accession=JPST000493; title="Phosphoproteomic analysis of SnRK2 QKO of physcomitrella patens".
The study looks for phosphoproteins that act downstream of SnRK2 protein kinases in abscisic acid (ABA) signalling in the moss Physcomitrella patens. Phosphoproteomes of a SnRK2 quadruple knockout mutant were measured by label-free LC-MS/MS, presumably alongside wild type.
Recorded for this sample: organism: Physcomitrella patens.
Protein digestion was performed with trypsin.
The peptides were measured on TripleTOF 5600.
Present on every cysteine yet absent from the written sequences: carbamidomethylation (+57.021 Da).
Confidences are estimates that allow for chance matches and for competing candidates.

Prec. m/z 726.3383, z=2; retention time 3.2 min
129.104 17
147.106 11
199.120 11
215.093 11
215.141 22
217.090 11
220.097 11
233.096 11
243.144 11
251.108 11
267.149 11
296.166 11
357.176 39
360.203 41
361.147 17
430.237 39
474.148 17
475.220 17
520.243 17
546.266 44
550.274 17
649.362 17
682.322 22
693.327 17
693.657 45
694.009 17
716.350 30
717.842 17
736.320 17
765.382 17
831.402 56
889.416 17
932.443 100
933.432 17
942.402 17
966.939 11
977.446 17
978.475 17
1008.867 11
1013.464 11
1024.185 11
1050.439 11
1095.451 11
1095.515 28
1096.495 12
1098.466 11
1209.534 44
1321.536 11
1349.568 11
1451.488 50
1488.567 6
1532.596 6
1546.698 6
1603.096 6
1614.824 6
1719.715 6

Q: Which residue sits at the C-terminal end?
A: Residue: arginine (R).

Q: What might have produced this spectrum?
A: LENYTDAVADANR
Posterior probability: 99%

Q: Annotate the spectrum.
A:
215.141 a2
357.176 b3
360.203 y3
475.220 y4
520.243 b4
546.266 y5
717.842 p-17^2+
736.320 b6
831.402 y8
932.443 y9
977.446 b9
1095.515 y10
1209.534 y11

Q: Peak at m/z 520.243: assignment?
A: It is b4 at m/z 520.243: the first 4 residues (LENY), charge 1+.

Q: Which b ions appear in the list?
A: b3, b4, b6 and b9.

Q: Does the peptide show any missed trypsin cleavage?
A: The peptide contains none.

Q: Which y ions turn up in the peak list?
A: y3, y4, y5, y8, y9, y10 and y11.